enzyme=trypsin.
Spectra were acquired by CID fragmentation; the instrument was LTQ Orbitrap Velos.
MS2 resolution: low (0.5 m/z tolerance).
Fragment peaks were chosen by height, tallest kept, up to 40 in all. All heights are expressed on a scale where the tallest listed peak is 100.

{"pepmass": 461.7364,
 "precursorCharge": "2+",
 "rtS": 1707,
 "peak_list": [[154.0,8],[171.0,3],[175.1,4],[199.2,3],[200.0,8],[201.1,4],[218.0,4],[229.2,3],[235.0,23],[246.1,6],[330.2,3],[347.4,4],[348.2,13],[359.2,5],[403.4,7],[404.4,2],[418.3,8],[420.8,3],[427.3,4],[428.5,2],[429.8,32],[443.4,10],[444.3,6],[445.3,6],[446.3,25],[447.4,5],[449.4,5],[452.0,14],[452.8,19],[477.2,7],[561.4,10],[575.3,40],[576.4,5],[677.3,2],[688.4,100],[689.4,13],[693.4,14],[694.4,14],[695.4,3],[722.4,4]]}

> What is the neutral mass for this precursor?
921.458 Da, calculated as (m/z − 1.00728) × 2.

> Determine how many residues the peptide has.
It has 8 residues.

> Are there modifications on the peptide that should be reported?
Yes; oxidation on M2.

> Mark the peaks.
* 175.1 = y1 +R
* 246.1 = y2 +A
* 359.2 = y3 +I
* 446.3 = y4 +S
* 575.3 = y5 +E
* 688.4 = y6 +L
* 418.3 = y7^2+ +M[+15.9949]
* 235.0 = b2 +SM[+15.9949]
* 348.2 = b3 +L
* 477.2 = b4 +E
* 677.3 = b6 +SI
* 229.2 = y2-NH3
* 330.2 = b3-H2O
* 452.8 = p-H2O^2+
* 447.4 = y4 isotope
* 576.4 = y5 isotope
* 689.4 = y6 isotope

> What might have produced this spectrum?
SM[+15.9949]LESIAR (confidence 99%)

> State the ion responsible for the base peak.
You are looking at y6 at m/z 688.4, which corresponds to the last 6 residues (LESIAR), charge 1+.

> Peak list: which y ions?
y1, y2, y3, y4, y5, y6 and y7.